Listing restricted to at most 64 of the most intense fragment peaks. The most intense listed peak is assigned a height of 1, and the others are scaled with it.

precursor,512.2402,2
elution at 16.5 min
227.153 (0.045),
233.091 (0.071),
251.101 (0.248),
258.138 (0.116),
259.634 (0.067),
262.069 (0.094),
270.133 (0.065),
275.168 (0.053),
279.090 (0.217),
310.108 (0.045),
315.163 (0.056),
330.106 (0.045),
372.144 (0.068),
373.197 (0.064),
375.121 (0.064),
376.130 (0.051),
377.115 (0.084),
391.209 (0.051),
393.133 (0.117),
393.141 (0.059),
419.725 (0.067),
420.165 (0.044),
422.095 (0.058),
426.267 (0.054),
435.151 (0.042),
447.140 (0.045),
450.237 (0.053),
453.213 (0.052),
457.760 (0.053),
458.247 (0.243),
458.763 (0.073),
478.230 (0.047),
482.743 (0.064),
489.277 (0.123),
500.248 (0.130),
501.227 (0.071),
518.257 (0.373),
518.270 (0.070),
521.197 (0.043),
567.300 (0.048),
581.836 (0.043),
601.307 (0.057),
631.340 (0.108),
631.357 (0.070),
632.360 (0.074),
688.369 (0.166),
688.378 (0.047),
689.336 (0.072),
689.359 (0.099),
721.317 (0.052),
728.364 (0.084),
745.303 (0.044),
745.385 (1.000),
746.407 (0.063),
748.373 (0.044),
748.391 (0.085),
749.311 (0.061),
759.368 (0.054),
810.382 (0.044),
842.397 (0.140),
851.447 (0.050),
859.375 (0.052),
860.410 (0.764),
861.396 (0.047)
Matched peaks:
  251.101 a2
  259.634 y4 2+
  275.168 y2
  373.197 y7 2+
  393.141 b4
  500.248 y4-H2O
  501.227 y4-NH3
  518.257 y4
  631.340 y5
  688.369 y6
  721.317 a7
  728.364 y7-NH3
  745.385 y7
  749.311 b7
  842.397 y8-H2O
  860.410 y8
Assignment: YDGGIQDQK
Posterior probability: 0.99
Other possibilities: nothing close
Modifications: none
Elemental formula: C43H66N12O17
Monoisotopic mass: 1022.4669 Da
Bonds covered: 6 of 8
Source protein: Transcription regulator TrmB N-terminal domain-containing protein (NEF87_001274, A0ABY6HQY6)
Residues the ladder does not order: Q6-D7, Q8-K9

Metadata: Sample species: Candidatus Lokiarchaeum ossiferum. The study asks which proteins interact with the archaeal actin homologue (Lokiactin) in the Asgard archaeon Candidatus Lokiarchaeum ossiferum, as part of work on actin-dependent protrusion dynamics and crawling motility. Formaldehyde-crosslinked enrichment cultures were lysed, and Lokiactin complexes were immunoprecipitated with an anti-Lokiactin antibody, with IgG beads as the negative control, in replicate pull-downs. Experimental condition: material: formaldehyde-crosslinked cell lysate; treatment: anti-Lokiactin antibody pull-down; extract: immunoprecipitation, on-bead digest. Protein cleavage by trypsin. Acquisition was done on timsTOF HT.